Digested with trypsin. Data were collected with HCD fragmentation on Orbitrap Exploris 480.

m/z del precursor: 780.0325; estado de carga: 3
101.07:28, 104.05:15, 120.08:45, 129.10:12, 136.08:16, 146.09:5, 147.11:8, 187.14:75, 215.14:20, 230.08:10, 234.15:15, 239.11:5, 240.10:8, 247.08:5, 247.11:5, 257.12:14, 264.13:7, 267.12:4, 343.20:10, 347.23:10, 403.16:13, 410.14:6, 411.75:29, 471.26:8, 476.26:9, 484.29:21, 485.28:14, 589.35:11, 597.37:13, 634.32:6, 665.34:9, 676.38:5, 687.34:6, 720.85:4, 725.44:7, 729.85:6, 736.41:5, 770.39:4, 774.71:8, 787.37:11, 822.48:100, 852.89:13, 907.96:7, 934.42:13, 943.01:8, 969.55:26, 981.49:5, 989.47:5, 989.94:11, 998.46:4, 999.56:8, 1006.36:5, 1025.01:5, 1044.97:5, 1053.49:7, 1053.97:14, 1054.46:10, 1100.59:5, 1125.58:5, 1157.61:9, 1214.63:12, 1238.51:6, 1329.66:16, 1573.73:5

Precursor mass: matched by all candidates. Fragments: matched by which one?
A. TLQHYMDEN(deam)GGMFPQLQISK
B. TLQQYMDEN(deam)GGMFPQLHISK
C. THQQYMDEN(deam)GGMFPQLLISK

Answer: B (TLQQYMDEN(deam)GGMFPQLHISK). b and y ions matched to peaks: 6 for A, 26 for B and 4 for C.

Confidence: 99%
Labelled peaks:
101.07: Q immonium
104.05: M immonium
120.08: F immonium
129.10: y1-H2O
136.08: Y immonium
147.11: y1
187.14: a2
215.14: b2
230.08: internal-N(deam)GG
234.15: y2
247.08: internal-MD
257.12: internal-QQ
343.20: b3
347.23: y3
410.14: internal-YMD
411.75: y7++
471.26: b4
476.26: internal-PQLH
484.29: y4
485.28: y8++
589.35: internal-PQLHI
597.37: y5
634.32: b5
665.34: y12++
676.38: internal-PQLHIS
720.85: y13-H2O++
725.44: y6
729.85: y13++
787.37: y14++
822.48: y7
852.89: y15++
934.42: y16++
969.55: y8
989.94: y17-NH3++
998.46: y17++
1053.97: y18-NH3++
1100.59: y9
1157.61: y10
1214.63: y11
1238.51: b11
1329.66: y12
1573.73: y14